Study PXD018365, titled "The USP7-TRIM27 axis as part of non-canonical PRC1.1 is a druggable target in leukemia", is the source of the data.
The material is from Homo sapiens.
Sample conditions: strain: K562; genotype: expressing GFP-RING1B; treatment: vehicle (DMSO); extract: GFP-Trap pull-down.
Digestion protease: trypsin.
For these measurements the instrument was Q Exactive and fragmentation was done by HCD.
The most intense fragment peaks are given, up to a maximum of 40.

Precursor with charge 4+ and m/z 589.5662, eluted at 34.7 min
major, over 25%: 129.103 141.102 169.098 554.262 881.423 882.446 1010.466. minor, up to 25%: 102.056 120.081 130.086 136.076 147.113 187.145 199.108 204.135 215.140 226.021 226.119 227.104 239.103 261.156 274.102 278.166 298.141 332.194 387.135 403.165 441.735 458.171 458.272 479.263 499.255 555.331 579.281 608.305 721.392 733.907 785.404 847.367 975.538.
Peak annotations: y5 = 555.331; y9 = 975.538; y9-H2O²⁺ = 479.263; Y immonium = 136.076; y5²⁺ = 278.166; y13²⁺ = 733.907; y4 = 458.272; b5-H2O = 499.255
Sequence: QSTISPSTSYSLKPHSVPPVSR
Reliability: possible
Not ruled out: n/a